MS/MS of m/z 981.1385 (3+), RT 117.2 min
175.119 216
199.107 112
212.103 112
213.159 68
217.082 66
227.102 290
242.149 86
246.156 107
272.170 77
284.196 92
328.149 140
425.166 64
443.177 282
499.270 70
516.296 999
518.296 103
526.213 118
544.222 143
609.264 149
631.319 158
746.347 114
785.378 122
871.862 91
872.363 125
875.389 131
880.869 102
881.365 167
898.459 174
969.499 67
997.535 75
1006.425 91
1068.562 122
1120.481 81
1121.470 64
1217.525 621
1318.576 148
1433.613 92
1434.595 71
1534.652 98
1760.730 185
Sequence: LDQSGQGVLVALPETDTPNMEDDPLMR (firm)
PTMs: none
Calculated monoisotopic mass: 2940.3845 Da
Precursor error: +3.1 ppm
Share of listed intensity explained: 88%
Bond coverage: 16 of 26
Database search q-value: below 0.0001
Measured neutral mass: 2940.394 Da
Residues the ladder does not order: L1-V8, P13-E14, P24-M26
Labelled peaks: y4 at 516.296 | y10 at 1217.525 | internal-PE at 227.102 | internal-PETD at 443.177 | y1 at 175.119 | y15 at 1760.730 | b9 at 898.459 | y15++ 13C at 881.365 | y5 at 631.319 | y10++ at 609.264 | y11 at 1318.576 | internal-PETDT at 544.222 | internal-PET at 328.149 | y7 at 875.389 | y15-NH3++ at 872.363 | b8 at 785.378 | b11 at 1068.562 | y6 at 746.347 | internal-TP at 199.107 | internal-PN at 212.103 | y15++ at 880.869 | y13 at 1534.652 | internal-LVA at 284.196 | y12 at 1433.613 | y15-H2O++ at 871.862 | y8 at 1006.425 | y9 at 1120.481 | b10 at 997.535 | y4-NH3 at 499.270 | internal-VL at 213.159 | internal-TD at 217.082

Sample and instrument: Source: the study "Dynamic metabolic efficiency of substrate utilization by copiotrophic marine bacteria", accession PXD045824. The study's record names Alteromonas macleodii and Ruegeria pomeroyi DSS-3. Experimental condition: strain: DSS-3; material: cells; medium: acetate. Proteolysis was carried out with trypsin. Instrument for these spectra: Orbitrap Fusion.